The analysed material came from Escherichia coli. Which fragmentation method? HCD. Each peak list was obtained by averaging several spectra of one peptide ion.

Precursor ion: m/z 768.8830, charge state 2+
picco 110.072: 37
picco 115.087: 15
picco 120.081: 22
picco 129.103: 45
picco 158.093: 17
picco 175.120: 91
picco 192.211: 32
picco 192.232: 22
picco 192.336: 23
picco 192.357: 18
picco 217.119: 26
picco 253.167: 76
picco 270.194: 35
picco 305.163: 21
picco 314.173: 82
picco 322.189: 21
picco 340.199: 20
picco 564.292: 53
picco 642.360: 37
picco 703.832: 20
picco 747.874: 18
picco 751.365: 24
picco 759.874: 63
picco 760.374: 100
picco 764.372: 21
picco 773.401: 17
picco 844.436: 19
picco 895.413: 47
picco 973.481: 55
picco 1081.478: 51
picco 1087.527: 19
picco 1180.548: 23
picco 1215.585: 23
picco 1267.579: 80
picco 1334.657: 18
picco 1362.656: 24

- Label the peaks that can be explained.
  120.081 immonium F
158.093 y1-NH3+
175.120 y1+
253.167 b2-NH3+
270.194 b2+
305.163 y2-NH3+
322.189 y2+
340.199 b3-NH3+
564.292 y4+
642.360 b6+
703.832 y12-NH3++
759.874 p-H2O++
760.374 p-NH3++
764.372 y6+
773.401 b7+
844.436 b8+
895.413 y7+
973.481 b9+
1081.478 y9+
1087.527 b10+
1180.548 y10+
1215.585 b11+
1267.579 y11+
1334.657 a12+
1362.656 b12+

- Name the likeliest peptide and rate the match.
  * IRSVGEMAENQFR (prob. 0.99)